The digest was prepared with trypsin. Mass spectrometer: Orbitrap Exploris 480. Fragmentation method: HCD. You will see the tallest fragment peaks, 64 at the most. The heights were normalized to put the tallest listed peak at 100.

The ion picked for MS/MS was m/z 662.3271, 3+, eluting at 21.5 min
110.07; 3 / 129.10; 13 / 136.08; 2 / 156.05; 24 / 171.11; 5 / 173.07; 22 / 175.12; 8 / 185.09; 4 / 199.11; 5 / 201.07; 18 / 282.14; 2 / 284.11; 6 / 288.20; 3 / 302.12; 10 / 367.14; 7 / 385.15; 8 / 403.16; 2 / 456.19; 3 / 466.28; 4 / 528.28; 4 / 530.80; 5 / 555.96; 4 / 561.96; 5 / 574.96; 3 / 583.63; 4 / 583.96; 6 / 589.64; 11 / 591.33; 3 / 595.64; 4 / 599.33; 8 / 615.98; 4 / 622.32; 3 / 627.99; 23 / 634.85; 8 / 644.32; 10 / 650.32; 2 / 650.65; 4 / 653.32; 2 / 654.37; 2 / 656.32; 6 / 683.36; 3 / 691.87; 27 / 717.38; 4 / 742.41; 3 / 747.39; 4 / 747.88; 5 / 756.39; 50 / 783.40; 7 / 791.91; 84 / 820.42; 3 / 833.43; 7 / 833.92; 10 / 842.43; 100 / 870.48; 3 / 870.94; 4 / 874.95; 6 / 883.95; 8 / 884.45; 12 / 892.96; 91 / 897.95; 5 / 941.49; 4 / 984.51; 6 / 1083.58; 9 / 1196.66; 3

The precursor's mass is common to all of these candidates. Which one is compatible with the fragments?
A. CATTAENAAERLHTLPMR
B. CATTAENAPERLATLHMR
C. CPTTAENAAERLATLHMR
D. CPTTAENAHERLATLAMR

Option D: CPTTAENAHERLATLAMR. b and y ions that find a matching peak: 2 for A, 2 for B, 12 for C and 15 for D.

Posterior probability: 0.99
Fragment matches:
| m/z | ion |
|---|---|
| 110.07 | H immonium |
| 171.11 | int PT-CO |
| 173.07 | a2 |
| 175.12 | y1 |
| 199.11 | int PT |
| 201.07 | b2 |
| 284.11 | b3-H2O |
| 302.12 | b3 |
| 385.15 | b4-H2O |
| 403.16 | b4 |
| 456.19 | b5-H2O |
| 466.28 | y8++ |
| 530.80 | y9++ |
| 561.96 | y15+++ |
| 591.33 | y5 |
| 595.64 | y16+++ |
| 599.33 | y10++ |
| 627.99 | y17+++ |
| 634.85 | y11++ |
| 656.32 | p-H2O+++ |
| 683.36 | y12-NH3++ |
| 691.87 | y12++ |
| 747.39 | y13-H2O++ |
| 747.88 | y13-NH3++ |
| 756.39 | y13++ |
| 783.40 | y14-NH3++ |
| 791.91 | y14++ |
| 833.43 | y15-H2O++ |
| 833.92 | y15-NH3++ |
| 842.43 | y15++ |
| 883.95 | y16-H2O++ |
| 884.45 | y16-NH3++ |
| 892.96 | y16++ |
| 941.49 | y17++ |
Likely co-fragmented peptide: KIVNQLPDELR, 2+, precursor 662.88. Ions: y2 288.20, y6 742.41, y8 984.51, y9 1083.58, y10 1196.66